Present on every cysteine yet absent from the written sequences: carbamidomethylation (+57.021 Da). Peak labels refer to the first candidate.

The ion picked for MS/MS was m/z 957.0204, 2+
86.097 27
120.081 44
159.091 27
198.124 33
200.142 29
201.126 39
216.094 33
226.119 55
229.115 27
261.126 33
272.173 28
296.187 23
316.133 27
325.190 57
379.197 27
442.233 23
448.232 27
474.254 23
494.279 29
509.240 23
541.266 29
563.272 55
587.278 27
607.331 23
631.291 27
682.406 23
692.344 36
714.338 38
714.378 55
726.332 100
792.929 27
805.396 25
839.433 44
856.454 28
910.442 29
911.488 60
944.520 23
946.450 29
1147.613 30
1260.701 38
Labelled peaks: y11+ 1147.61, y12+ +L 1260.70, y15++ +PVQ 792.93, b2+ +SQ 216.09, Imm-L/I 86.10
Proposed peptides:
- SQLPVQLDLGGMLTALEK: 0.60
- FIDRIQILPRGNGCPR at M+1: 0.15
Another sequence also explains some of the peaks.
Neutral mass: 1912.026 Da

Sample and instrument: Taxonomy: Homo sapiens. The protein sample was treated with trypsin for digestion. MS instrument: TripleTOF 5600.